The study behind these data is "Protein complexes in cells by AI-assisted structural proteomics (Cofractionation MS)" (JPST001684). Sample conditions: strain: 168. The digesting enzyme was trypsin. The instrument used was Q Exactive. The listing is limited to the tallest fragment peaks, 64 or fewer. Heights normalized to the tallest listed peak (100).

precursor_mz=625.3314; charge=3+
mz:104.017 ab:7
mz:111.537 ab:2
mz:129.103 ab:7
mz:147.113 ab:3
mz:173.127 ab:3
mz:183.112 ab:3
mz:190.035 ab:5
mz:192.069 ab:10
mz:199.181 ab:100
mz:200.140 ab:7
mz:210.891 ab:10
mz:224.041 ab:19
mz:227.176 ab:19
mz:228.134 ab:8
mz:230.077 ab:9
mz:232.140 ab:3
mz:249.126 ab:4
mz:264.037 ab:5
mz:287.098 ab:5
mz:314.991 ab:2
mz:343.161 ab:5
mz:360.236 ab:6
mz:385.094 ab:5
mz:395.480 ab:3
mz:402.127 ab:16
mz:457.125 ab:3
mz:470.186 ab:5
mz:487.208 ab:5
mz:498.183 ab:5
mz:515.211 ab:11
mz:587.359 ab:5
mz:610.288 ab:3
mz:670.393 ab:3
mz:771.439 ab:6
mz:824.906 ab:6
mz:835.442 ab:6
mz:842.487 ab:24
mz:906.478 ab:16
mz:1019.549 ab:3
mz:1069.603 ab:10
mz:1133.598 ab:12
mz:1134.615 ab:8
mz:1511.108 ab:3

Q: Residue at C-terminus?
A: Lysine, written K.

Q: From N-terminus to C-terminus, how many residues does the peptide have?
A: 17 residues long.

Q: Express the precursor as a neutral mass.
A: 1872.972 Da, calculated as (m/z − 1.00728) × 3.

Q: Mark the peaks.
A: 147.113 = y1, 360.236 = y3, 587.359 = y5, 835.442 = y7, 906.478 = y8, 1019.549 = y9, 1133.598 = y10, 227.176 = b2, 129.103 = y1-H2O, 670.393 = y6-CH4SO, 771.439 = y7-CH4SO, 1069.603 = y10-CH4SO, 610.288 = b6-H2O, 199.181 = a2, 200.140 = int. IN-CO, 228.134 = int. IN, 230.077 = int. DN, 287.098 = int. GDN, 343.161 = int. NDI, 402.127 = int. GDND

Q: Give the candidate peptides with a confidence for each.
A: ILGDNDINIATM[Oxidation]QVGRK
Chance of being right: 99%